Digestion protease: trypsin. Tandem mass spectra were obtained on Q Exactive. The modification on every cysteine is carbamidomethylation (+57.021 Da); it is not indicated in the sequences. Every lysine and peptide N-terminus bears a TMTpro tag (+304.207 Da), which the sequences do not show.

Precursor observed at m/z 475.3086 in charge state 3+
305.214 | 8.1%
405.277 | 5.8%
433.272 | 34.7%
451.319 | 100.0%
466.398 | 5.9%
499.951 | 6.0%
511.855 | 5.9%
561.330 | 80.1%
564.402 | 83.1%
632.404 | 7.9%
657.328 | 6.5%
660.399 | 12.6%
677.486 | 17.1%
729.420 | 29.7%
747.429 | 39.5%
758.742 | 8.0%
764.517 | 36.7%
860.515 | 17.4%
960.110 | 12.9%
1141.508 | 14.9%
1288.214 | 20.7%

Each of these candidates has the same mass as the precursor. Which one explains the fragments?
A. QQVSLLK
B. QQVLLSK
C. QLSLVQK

The peptide is QQVSLLK (A).

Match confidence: almost certain
Annotated peaks:
cleaved tag	305.214
a1	405.277
b1	433.272
y1	451.319
b2	561.330
y2	564.402
a3	632.404
b3	660.399
y3	677.486
b4-H2O	729.420
b4	747.429
y4	764.517
b5	860.515